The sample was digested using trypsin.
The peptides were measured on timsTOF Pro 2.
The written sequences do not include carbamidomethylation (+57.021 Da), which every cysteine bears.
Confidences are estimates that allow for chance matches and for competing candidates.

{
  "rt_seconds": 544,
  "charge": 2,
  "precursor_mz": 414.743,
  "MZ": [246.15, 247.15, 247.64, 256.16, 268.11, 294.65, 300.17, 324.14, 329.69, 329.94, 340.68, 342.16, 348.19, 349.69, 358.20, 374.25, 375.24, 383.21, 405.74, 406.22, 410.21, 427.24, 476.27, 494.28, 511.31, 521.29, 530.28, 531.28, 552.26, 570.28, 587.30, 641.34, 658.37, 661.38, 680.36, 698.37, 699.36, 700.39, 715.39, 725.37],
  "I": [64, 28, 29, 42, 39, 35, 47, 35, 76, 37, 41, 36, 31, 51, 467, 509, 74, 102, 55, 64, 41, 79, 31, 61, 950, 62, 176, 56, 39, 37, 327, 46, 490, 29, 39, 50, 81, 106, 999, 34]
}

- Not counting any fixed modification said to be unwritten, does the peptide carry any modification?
  No, nothing to report.

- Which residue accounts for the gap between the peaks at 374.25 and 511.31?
  A residue mass of 137.06, that of histidine (H), matches the observed gap of 137.06.

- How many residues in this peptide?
  Number of residues: 7.

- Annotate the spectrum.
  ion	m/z
y4++	256.16
b3-H2O	300.17
y5++	329.69
internal GFH	342.16
y6-NH3++	349.69
y6++	358.20
y3	374.25
prec-H2O++	405.74
y4-NH3	494.28
y4	511.31
y5-NH3	641.34
y5	658.37
y6-NH3	698.37
y6	715.39

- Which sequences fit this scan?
  LGFHARK - 0.99

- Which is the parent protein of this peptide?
  Major tail protein (19, Q9B0A2), residues 142 to 148.

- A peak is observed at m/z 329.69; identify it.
  The m/z 329.69 peak is y5++, meaning the last 5 residues (FHARK), charge 2+.

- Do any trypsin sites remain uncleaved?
  1 left uncut: after R6.